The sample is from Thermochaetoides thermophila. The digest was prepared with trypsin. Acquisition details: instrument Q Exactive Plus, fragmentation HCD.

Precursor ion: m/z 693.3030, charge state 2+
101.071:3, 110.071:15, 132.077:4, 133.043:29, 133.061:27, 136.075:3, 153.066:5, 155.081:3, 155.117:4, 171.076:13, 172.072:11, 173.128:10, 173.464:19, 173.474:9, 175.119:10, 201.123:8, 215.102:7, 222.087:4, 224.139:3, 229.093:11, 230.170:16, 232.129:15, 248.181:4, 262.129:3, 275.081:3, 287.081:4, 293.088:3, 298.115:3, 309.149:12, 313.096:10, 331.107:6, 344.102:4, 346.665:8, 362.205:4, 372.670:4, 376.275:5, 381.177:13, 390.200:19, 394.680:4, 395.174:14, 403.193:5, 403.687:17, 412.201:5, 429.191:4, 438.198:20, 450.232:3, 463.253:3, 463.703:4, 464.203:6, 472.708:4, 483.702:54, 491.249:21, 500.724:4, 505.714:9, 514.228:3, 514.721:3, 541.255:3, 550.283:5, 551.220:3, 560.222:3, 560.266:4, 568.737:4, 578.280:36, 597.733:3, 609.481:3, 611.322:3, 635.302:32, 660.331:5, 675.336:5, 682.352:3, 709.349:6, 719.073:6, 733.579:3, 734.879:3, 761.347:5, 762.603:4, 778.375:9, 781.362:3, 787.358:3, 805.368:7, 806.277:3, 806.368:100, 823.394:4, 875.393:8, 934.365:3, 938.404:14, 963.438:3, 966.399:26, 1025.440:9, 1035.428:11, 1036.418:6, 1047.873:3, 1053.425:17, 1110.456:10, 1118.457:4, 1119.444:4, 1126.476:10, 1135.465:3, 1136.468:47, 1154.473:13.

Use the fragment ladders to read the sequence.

With a charge of 2+, the precursor at m/z 693.3030 amounts to 1384.591 Da as a neutral molecule.

b ladder, read from the N-terminal end, beginning with a proton (1.007):
b1 390.200: +389.193 = C(+57.02) with the terminal +229.16
b2 491.249: +101.049 = T
b3 578.280: +87.031 = S
b4 635.302: +57.022 = G
b6 806.368: +171.066 = perhaps G + N (order unknown)
b7 966.399: +160.031 = C(+57.02)
b8 1053.425: +87.026 = S
b9 1154.473: +101.048 = T
Subtracting water and the last b ion from MH+: 213.12 = perhaps G + R, or N + V (order unknown)

From these steps alone: [TMT6plex]-C[Carbamidomethyl]TSG[gap 171.066]C[Carbamidomethyl]ST[gap 213.12].

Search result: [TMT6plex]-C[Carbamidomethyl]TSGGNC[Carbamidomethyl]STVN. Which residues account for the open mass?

171.066: GN, 171.064 by calculation
213.12: VN, 213.111 by calculation
Peptide mass: 1384.591 Da (calculated).

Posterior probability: 0.99
Peak labels:
133.043 imm C(cam)
133.061 y1
215.102 y2-NH3
229.093 int. GGN
230.170 intact tag
232.129 y2
362.205 a1
390.200 b1
463.253 a2
491.249 b2
550.283 a3
560.266 b3-H2O
578.280 b3
635.302 b4
778.375 a6
806.368 b6
938.404 a7
966.399 b7
1025.440 a8
1035.428 b8-H2O
1053.425 b8
1126.476 a9
1136.468 b9-H2O
1154.473 b9